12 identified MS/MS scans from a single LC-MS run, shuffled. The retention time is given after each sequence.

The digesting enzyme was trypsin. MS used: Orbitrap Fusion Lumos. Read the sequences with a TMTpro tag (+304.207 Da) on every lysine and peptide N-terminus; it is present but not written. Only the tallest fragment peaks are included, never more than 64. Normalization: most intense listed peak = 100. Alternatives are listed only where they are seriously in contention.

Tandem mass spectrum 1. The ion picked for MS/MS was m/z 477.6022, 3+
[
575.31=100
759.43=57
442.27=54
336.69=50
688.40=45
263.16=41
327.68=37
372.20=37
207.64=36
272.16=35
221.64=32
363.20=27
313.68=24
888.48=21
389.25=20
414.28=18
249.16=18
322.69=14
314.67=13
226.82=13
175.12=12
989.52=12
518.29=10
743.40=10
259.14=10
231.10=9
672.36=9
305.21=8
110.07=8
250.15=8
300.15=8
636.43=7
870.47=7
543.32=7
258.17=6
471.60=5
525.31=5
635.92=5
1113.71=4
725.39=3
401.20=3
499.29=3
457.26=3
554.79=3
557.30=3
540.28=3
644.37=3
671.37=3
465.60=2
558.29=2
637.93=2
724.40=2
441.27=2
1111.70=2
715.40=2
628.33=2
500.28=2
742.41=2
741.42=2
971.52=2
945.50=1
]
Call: HTEALGELTR (prob. 99%)
Peak annotations:
175.12	y1
389.25	y3
518.29	y4
575.31	y5
688.40	y6
759.43	y7
888.48	y8
989.52	y9
442.27	b1
221.64	b1++
543.32	b2
272.16	b2++
672.36	b3
336.69	b3++
743.40	b4
372.20	b4++
457.26	b6++
259.14	y2-NH3
500.28	y4-H2O
557.30	y5-H2O
558.29	y5-NH3
671.37	y6-NH3
741.42	y7-H2O
742.41	y7-NH3
870.47	y8-H2O
971.52	y9-H2O
525.31	b2-H2O
263.16	b2-H2O++
327.68	b3-H2O++
725.39	b4-H2O
363.20	b4-H2O++
414.28	a1
644.37	a3
715.40	a4
471.60	prec-H2O+++
231.10	internal-TE
300.15	internal-LGE
401.20	internal-GELT
110.07	immonium H
305.21	cleaved tag
tR = 44.5 min

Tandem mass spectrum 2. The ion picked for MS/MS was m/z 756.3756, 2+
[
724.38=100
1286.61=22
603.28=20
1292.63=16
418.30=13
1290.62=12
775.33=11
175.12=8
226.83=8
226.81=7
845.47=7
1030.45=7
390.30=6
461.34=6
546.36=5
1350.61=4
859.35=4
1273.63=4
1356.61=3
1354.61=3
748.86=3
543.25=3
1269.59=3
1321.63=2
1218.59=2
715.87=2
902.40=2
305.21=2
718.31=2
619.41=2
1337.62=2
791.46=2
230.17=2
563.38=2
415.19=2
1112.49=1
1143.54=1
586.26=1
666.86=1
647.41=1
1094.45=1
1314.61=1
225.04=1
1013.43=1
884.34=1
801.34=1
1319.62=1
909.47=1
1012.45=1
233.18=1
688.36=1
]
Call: IQTM(+15.99)DNQADR (prob. 99%)
Peak annotations:
175.12	y1
603.28	y5
718.31	y6
1094.45	y9
418.30	b1
546.36	b2
647.41	b3
909.47	b5
586.26	y5-NH3
801.34	y7-CH4SO
902.40	y8-CH4SO
1030.45	y9-CH4SO
845.47	b5-CH4SO
1273.63	b9-CH4SO
1319.62	b9-H2O
390.30	a1
619.41	a3
724.38	prec-CH4SO++
305.21	cleaved tag
tR = 32.6 min

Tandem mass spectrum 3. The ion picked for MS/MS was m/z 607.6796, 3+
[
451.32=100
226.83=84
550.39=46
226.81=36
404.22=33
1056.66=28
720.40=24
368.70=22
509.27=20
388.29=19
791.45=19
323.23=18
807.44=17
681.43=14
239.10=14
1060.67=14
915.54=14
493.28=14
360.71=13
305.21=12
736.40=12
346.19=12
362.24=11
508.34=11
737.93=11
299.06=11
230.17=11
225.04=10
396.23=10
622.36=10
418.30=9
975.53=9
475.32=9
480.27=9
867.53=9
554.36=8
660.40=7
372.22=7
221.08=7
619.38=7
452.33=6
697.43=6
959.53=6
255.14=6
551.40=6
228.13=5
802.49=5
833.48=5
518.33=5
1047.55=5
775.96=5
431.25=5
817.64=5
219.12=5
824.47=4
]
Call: GM(+15.99)INAVSFMVK (prob. 99%)
Peak annotations:
451.32	y1
550.39	y2
681.43	y3
915.54	y5
362.24	b1
509.27	b2
622.36	b3
736.40	b4
807.44	b5
975.53	b7-H2O
305.21	cleaved tag
tR = 80.0 min

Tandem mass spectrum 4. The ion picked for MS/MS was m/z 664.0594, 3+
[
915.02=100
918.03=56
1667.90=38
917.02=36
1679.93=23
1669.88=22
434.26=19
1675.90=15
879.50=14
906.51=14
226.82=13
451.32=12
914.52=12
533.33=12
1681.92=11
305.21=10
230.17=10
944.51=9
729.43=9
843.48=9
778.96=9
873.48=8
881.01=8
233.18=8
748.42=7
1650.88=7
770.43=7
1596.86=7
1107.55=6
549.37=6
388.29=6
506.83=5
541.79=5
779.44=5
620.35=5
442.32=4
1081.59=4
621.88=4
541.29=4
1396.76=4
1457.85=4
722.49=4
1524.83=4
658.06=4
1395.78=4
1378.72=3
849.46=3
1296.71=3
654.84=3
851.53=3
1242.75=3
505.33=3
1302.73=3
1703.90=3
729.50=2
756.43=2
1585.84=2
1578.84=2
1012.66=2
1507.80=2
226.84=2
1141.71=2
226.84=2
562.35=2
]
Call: EVSQTEEKK (prob. 99%)
Peak annotations:
451.32	y1
442.32	y2++
1012.66	y3
506.83	y3++
1141.71	y4
1242.75	y5
621.88	y5++
1457.85	y7
729.43	y7++
778.96	y8++
434.26	b1
533.33	b2
620.35	b3
748.42	b4
849.46	b5
1107.55	b7
770.43	b8++
562.35	y4-H2O++
505.33	a2
658.06	prec-H2O+++
305.21	cleaved tag
tR = 40.2 min

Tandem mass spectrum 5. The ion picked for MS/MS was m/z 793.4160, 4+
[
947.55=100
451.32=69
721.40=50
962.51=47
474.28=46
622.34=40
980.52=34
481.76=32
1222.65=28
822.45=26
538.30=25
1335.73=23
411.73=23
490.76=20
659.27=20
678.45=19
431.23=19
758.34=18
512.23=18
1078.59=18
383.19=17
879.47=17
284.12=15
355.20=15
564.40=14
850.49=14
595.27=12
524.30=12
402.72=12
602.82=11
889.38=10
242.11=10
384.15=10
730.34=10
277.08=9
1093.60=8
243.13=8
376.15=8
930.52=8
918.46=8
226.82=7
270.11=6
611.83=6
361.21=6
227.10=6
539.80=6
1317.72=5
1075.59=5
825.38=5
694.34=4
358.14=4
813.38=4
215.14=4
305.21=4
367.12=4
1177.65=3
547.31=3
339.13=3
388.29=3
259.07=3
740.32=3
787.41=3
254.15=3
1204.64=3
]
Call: TTDVTGTIELPEGVEM(+15.99)VMPGDNIK (prob. 99%)
Peak annotations:
451.32	y1
564.40	y2
678.45	y3
850.49	y5
947.55	y6
474.28	y6++
1078.59	y7
539.80	y7++
1177.65	y8
918.46	y14++
622.34	b3
721.40	b4
822.45	b5
879.47	b6
980.52	b7
1093.60	b8
1222.65	b9
1335.73	b10
930.52	y6-NH3
962.51	b7-H2O
1075.59	b8-H2O
1204.64	b9-H2O
1317.72	b10-H2O
215.14	internal-TI
227.10	internal-PE
243.13	internal-IE
259.07	internal-EM(+15.99)-H2O
270.11	internal-PGD
277.08	internal-EM(+15.99)
284.12	internal-PEG
358.14	internal-VEM(+15.99)-H2O
376.15	internal-VEM(+15.99)
383.19	internal-PEGV
384.15	internal-PGDN
512.23	internal-PEGVE
659.27	internal-PEGVEM(+15.99)
305.21	cleaved tag
tR = 83.3 min

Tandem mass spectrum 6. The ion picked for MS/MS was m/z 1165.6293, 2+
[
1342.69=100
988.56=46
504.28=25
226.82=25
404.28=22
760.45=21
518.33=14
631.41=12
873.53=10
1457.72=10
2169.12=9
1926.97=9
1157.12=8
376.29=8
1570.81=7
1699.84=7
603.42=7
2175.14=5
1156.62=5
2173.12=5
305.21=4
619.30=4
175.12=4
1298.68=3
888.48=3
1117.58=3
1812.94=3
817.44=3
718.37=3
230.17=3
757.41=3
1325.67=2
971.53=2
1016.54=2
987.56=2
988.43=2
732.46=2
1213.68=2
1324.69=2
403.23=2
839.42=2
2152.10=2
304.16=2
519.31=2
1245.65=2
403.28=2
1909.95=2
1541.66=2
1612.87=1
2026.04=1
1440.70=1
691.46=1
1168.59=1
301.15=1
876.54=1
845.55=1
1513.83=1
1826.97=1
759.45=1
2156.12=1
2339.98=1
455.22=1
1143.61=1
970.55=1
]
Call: VNIEIDPQTQAVVDTVER (prob. 99%)
Peak annotations:
175.12	y1
304.16	y2
403.23	y3
504.28	y4
619.30	y5
718.37	y6
817.44	y7
888.48	y8
1016.54	y9
1117.58	y10
1245.65	y11
1342.69	y12
1457.72	y13
1570.81	y14
1699.84	y15
1812.94	y16
1926.97	y17
404.28	b1
518.33	b2
631.41	b3
760.45	b4
873.53	b5
988.56	b6
1213.68	b8
1513.83	b11
1612.87	b12
1826.97	b14
2156.12	b17
1324.69	y12-H2O
1325.67	y12-NH3
1440.70	y13-NH3
1909.95	y17-NH3
970.55	b6-H2O
971.53	b6-NH3
376.29	a1
603.42	a3
732.46	a4
1156.62	prec-H2O++
1157.12	prec-NH3++
301.15	internal-TQA
455.22	internal-PQTQ
305.21	cleaved tag
tR = 77.2 min

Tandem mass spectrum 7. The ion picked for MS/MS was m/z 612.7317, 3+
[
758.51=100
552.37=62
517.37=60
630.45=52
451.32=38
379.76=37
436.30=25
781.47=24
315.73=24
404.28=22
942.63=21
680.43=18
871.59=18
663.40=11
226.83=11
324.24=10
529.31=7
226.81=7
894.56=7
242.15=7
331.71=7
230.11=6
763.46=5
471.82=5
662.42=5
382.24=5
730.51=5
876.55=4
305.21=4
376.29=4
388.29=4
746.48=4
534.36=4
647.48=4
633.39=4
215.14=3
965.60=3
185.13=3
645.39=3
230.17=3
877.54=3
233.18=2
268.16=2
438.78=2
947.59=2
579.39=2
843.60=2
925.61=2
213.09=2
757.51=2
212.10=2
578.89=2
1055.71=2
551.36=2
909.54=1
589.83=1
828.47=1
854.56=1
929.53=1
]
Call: VLLQLALTQTK (prob. 99%)
Peak annotations:
451.32	y1
552.37	y2
680.43	y3
781.47	y4
894.56	y5
965.60	y6
404.28	b1
517.37	b2
630.45	b3
758.51	b4
871.59	b5
942.63	b6
1055.71	b7
534.36	y2-H2O
662.42	y3-H2O
663.40	y3-NH3
331.71	y3-H2O++
763.46	y4-H2O
382.24	y4-H2O++
876.55	y5-H2O
438.78	y5-H2O++
947.59	y6-H2O
854.56	b5-NH3
925.61	b6-NH3
376.29	a1
730.51	a4
843.60	a5
185.13	internal-LA
212.10	internal-TQ-H2O
215.14	internal-LT
230.11	internal-TQ
242.15	internal-LQ
305.21	cleaved tag
tR = 88.2 min

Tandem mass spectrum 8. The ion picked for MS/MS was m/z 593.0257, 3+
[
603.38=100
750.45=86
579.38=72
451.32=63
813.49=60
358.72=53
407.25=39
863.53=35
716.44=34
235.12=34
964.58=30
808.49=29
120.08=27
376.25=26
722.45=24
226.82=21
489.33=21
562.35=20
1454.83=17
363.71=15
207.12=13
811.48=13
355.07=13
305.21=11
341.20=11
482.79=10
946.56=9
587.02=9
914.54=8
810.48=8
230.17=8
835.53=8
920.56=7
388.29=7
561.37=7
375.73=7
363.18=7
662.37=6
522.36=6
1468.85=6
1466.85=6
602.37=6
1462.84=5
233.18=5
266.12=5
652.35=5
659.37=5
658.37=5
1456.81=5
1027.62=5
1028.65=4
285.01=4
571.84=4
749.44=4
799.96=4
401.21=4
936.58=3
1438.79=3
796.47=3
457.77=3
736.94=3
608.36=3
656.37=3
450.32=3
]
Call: ALNFLTPHQK (prob. 99%)
Peak annotations:
451.32	y1
579.38	y2
716.44	y3
358.72	y3++
813.49	y4
407.25	y4++
914.54	y5
457.77	y5++
1027.62	y6
376.25	b1
489.33	b2
603.38	b3
750.45	b4
863.53	b5
964.58	b6
561.37	y2-H2O
562.35	y2-NH3
796.47	y4-NH3
946.56	b6-H2O
722.45	a4
835.53	a5
936.58	a6
587.02	prec-H2O+++
207.12	internal-PH-CO
235.12	internal-PH
266.12	internal-HQ
363.18	internal-PHQ
120.08	immonium F
305.21	cleaved tag
tR = 69.5 min

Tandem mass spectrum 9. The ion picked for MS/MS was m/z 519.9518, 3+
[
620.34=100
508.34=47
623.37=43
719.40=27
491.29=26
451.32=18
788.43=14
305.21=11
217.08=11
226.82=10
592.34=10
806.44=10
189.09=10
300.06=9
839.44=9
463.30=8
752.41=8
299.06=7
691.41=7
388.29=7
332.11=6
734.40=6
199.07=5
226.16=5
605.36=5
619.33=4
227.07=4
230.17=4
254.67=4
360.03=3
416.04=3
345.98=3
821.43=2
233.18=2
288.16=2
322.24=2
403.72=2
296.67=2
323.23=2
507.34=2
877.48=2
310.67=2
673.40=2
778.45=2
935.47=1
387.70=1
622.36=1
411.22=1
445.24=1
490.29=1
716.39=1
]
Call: WEVSEDGK (prob. 99%)
Peak annotations:
451.32	y1
226.16	y1++
508.34	y2
254.67	y2++
623.37	y3
752.41	y4
839.44	y5
491.29	b1
620.34	b2
719.40	b3
806.44	b4
935.47	b5
605.36	y3-H2O
734.40	y4-H2O
821.43	y5-H2O
411.22	y5-H2O++
788.43	b4-H2O
463.30	a1
592.34	a2
691.41	a3
778.45	a4
189.09	internal-SE-CO
199.07	internal-SE-H2O
217.08	internal-SE
332.11	internal-SED
305.21	cleaved tag
tR = 57.6 min

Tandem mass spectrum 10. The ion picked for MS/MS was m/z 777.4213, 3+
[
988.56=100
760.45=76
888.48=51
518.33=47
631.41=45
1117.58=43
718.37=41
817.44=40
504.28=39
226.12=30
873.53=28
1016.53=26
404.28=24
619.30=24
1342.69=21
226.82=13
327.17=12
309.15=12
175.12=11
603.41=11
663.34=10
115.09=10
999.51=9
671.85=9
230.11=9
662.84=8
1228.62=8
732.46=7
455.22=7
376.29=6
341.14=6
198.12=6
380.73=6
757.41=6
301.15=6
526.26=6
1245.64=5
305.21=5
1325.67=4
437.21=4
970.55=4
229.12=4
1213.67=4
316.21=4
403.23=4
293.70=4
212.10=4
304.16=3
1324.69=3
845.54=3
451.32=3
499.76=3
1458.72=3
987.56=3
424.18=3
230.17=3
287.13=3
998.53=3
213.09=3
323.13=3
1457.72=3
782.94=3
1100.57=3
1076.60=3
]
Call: VNIEIDPQTQAVVDTVER (prob. 99%)
Peak annotations:
175.12	y1
304.16	y2
403.23	y3
504.28	y4
619.30	y5
718.37	y6
817.44	y7
888.48	y8
1016.53	y9
1117.58	y10
1245.64	y11
1342.69	y12
671.85	y12++
1457.72	y13
404.28	b1
518.33	b2
631.41	b3
760.45	b4
873.53	b5
988.56	b6
1213.67	b8
287.13	y2-NH3
301.15	y5-H2O++
998.53	y9-H2O
999.51	y9-NH3
499.76	y9-H2O++
1228.62	y11-NH3
1324.69	y12-H2O
1325.67	y12-NH3
662.84	y12-H2O++
663.34	y12-NH3++
970.55	b6-H2O
376.29	a1
603.41	a3
732.46	a4
845.54	a5
198.12	internal-PQ-CO
212.10	internal-QT-H2O
213.09	internal-DP
226.12	internal-PQ
229.12	internal-ID
230.11	internal-QT
309.15	internal-PQT-H2O
327.17	internal-PQT
341.14	internal-DPQ
455.22	internal-PQTQ
526.26	internal-PQTQA
305.21	cleaved tag
1458.72	y13 M+1
tR = 77.1 min

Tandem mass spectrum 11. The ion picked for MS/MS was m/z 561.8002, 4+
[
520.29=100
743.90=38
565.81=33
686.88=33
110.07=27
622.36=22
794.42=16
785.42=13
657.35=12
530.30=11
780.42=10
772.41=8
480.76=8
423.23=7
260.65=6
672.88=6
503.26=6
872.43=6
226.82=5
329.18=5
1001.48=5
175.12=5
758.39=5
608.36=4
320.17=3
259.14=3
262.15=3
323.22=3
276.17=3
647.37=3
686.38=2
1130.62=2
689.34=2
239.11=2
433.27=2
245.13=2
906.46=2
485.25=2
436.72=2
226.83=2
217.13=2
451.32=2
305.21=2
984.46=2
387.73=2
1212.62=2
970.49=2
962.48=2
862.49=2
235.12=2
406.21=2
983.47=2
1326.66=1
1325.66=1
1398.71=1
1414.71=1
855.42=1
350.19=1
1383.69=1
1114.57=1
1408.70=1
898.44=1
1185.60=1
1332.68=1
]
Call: QANRGEVALENTHPFTR (prob. 99%)
Peak annotations:
175.12	y1
276.17	y2
423.23	y3
520.29	y4
260.65	y4++
657.35	y5
329.18	y5++
758.39	y6
872.43	y7
436.72	y7++
1001.48	y8
1114.57	y9
1185.60	y10
906.46	y16++
433.27	b1
387.73	b4++
480.76	b6++
530.30	b7++
1130.62	b8
565.81	b8++
622.36	b9++
686.88	b10++
743.90	b11++
794.42	b12++
259.14	y2-NH3
406.21	y3-NH3
503.26	y4-NH3
320.17	y5-H2O++
855.42	y7-NH3
983.47	y8-H2O
984.46	y8-NH3
785.42	b12-H2O++
217.13	internal-PF-CO
235.12	internal-HP
239.11	internal-TH
245.13	internal-PF
110.07	immonium H
305.21	cleaved tag
tR = 46.4 min

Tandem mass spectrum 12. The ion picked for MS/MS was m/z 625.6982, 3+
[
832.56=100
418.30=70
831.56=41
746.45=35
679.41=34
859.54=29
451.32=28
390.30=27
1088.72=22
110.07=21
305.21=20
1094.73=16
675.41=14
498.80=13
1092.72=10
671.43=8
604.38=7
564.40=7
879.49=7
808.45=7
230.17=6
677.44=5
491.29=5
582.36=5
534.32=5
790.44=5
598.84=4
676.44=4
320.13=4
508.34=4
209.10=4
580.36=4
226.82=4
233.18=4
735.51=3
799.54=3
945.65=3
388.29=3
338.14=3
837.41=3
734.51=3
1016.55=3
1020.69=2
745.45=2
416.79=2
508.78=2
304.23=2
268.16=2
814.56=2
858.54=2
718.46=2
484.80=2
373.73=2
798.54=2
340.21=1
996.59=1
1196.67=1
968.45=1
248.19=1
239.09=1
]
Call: WLAAIHAEPMK (prob. 99%)
Peak annotations:
451.32	y1
582.36	y2
679.41	y3
340.21	y3++
808.45	y4
879.49	y5
1016.55	y6
508.78	y6++
491.29	b1
604.38	b2
675.41	b3
746.45	b4
859.54	b5
996.59	b6
498.80	b6++
534.32	b7++
1196.67	b8
598.84	b8++
790.44	y4-H2O
718.46	a4
320.13	internal-HAE-H2O
338.14	internal-HAE
110.07	immonium H
305.21	cleaved tag
tR = 76.7 min